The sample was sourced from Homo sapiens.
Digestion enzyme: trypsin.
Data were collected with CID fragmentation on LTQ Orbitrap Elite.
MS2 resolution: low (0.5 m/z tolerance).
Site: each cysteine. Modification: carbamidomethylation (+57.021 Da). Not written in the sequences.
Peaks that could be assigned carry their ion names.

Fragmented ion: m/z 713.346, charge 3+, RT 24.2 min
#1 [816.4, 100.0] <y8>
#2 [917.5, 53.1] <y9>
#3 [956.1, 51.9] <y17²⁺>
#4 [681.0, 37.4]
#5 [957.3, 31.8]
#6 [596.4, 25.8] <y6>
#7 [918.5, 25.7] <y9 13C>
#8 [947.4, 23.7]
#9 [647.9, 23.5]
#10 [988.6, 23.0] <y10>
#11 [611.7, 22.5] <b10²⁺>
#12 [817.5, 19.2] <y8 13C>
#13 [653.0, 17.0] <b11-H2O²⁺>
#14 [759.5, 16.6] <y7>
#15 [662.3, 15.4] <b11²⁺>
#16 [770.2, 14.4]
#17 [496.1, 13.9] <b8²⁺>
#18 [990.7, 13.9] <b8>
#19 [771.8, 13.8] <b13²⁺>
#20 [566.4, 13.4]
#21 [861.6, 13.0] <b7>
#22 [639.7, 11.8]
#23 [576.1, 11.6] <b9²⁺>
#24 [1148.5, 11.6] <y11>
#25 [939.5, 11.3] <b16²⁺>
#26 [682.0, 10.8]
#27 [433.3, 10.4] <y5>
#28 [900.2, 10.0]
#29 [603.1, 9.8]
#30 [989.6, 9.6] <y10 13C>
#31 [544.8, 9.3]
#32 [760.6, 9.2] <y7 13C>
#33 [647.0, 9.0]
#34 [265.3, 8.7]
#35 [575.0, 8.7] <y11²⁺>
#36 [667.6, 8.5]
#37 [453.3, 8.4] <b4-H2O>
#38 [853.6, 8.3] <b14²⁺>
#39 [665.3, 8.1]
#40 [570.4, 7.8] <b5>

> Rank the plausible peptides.
VKDKVQYECATGYYTAGGK (prob. 0.99)

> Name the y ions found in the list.
y5, y6, y7, y8, y9, y10, y11 and y17.

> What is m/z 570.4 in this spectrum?
m/z 570.4 corresponds to b5, i.e. the first 5 residues (VKDKV), charge 1+.